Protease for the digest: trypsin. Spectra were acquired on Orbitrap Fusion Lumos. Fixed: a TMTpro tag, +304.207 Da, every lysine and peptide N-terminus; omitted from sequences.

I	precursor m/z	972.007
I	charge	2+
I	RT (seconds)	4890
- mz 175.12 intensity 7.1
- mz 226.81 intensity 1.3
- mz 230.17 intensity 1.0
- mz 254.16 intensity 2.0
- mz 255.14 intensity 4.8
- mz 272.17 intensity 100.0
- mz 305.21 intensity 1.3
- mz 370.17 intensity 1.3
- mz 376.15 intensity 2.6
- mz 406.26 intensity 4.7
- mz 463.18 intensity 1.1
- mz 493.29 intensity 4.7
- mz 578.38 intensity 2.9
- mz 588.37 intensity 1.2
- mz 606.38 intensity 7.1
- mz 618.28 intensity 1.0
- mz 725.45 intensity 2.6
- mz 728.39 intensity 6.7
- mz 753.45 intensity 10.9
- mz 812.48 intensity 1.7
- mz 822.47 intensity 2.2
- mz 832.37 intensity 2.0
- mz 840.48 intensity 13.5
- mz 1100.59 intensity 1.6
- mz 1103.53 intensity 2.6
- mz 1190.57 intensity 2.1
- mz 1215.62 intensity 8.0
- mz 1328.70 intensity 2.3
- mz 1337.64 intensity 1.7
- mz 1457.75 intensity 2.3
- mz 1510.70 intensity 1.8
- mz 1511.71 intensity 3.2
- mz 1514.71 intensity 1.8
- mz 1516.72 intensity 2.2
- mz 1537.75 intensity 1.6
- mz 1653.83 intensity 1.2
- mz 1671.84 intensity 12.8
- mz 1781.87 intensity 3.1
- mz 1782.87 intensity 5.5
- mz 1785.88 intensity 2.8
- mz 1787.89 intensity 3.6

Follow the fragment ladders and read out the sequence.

The uncharged mass of the precursor at m/z 972.007 (2+) is 1941.999 Da.

y series from the C-terminal end, starting value H2O + H+ (19.018):
y1 175.12: +156.10 = R
y2 272.17: +97.05 = P
y ion 728.39: +456.22 = an unread stretch
y ion 1103.53: +375.14 = an unread stretch
y ion 1190.57: +87.04 = S
y ion 1337.64: +147.07 = F
y ion 1537.75: +200.11 = a mass that would fit L/I + S, or T + V
Beyond the last y ion, up to the whole peptide (MH+): 405.26 = T with the terminal +304.21

Series: b; read from: N-terminus; start: a proton (1.007):
b1 406.26: +405.25 = T with the terminal +304.21
b2 493.29: +87.03 = S
b3 606.38: +113.09 = L/I
b4 753.45: +147.07 = F
b5 840.48: +87.03 = S
b7 1100.59: +260.11 = a mass that would fit L/I + M(+15.99), or P + Y
b8 1215.62: +115.03 = D
b9 1328.70: +113.08 = L/I
b10 1457.75: +129.05 = E
b12 1671.84: +214.09 = a mass that would fit D + V
The whole peptide (MH+ - H2O) lies 253.16 above the last b ion, matching a mass that would fit P + R

Sequence with mass gaps: TSLFS{260.11}DLE{214.09}PR. I and L are not distinguished.

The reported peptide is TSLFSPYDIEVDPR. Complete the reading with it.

PY accounts for the 260.11 gap (calc. 260.116).
VD accounts for the 214.09 gap (calc. 214.095).
Peptide mass: 1942.001 Da (calculated).

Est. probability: 99%
Assigned peaks:
* 175.12 = y(1)
* 272.17 = y(2)
* 728.39 = y(6)
* 1103.53 = y(9)
* 1190.57 = y(10)
* 1337.64 = y(11)
* 1537.75 = y(13)
* 406.26 = b(1)
* 493.29 = b(2)
* 606.38 = b(3)
* 753.45 = b(4)
* 840.48 = b(5)
* 1100.59 = b(7)
* 1215.62 = b(8)
* 1328.70 = b(9)
* 1457.75 = b(10)
* 1671.84 = b(12)
* 254.16 = y(2)-18
* 255.14 = y(2)-17
* 370.17 = y(3)-17
* 588.37 = b(3)-18
* 822.47 = b(5)-18
* 1653.83 = b(12)-18
* 578.38 = a(3)
* 725.45 = a(4)
* 812.48 = a(5)
* 376.15 = internal PYD
* 463.18 = internal SPYD
* 618.28 = internal PYDIE
* 305.21 = tag ion